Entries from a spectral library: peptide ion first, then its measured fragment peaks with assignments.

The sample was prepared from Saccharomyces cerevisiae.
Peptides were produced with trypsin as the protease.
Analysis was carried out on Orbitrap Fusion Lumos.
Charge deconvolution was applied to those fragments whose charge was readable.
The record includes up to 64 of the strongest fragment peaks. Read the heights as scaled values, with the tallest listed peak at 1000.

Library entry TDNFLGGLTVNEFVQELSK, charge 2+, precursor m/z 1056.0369
MZ 199.18 INT 50
MZ 201.14 INT 40
MZ 212.00 INT 36
MZ 216.10 INT 57
MZ 217.08 INT 101 [b_2]
MZ 234.12 INT 114 [internal NF-CO]
MZ 234.15 INT 86 [y_2]
MZ 247.78 INT 45
MZ 262.12 INT 79 [internal NF]
MZ 281.57 INT 48
MZ 311.17 INT 51
MZ 331.12 INT 364 [b_3]
MZ 347.23 INT 79 [y_3]
MZ 361.62 INT 49
MZ 364.54 INT 50
MZ 375.20 INT 81 [internal NFL]
MZ 377.15 INT 73 [internal DNF]
MZ 433.17 INT 75
MZ 445.21 INT 58
MZ 450.20 INT 210 [a_4]
MZ 464.54 INT 53
MZ 478.19 INT 272 [b_4]
MZ 546.26 INT 79
MZ 565.09 INT 51
MZ 575.26 INT 46
MZ 587.31 INT 109 [y_5-NH3]
MZ 591.28 INT 81 [b_5]
MZ 604.33 INT 149 [y_5]
MZ 703.40 INT 147 [y_6]
MZ 818.41 INT 54 [b_8]
MZ 850.47 INT 132 [y_7]
MZ 916.67 INT 51
MZ 979.51 INT 83 [y_8]
MZ 1004.52 INT 58
MZ 1004.64 INT 62
MZ 1093.55 INT 345 [y_9]
MZ 1192.62 INT 260 [y_10]
MZ 1212.62 INT 174
MZ 1293.67 INT 499 [y_11]
MZ 1406.76 INT 78 [y_12]
MZ 1463.77 INT 256 [y_13]
MZ 1503.78 INT 63 [y_14-NH3]
MZ 1520.80 INT 1000 [y_14]
MZ 1633.88 INT 243 [y_15]
How sure: confident